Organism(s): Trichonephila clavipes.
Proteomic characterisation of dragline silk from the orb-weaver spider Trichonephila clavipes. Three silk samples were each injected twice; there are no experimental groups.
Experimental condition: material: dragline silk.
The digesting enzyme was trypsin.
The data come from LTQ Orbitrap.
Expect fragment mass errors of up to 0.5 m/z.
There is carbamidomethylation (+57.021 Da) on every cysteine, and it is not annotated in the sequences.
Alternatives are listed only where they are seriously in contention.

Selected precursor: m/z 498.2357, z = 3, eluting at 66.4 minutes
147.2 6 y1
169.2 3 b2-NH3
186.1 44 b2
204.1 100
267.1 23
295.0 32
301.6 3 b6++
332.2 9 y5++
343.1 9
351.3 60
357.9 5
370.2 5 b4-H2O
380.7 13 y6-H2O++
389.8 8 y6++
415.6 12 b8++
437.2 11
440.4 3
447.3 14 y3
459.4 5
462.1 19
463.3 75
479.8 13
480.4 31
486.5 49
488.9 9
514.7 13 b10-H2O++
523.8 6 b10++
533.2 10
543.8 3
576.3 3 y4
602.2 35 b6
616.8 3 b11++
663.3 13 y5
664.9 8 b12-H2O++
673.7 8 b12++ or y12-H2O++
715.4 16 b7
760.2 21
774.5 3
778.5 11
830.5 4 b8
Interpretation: KGN[Deamidated]SVDIDSEWNK [0.80]
Precursor neutral mass: 1491.685 Da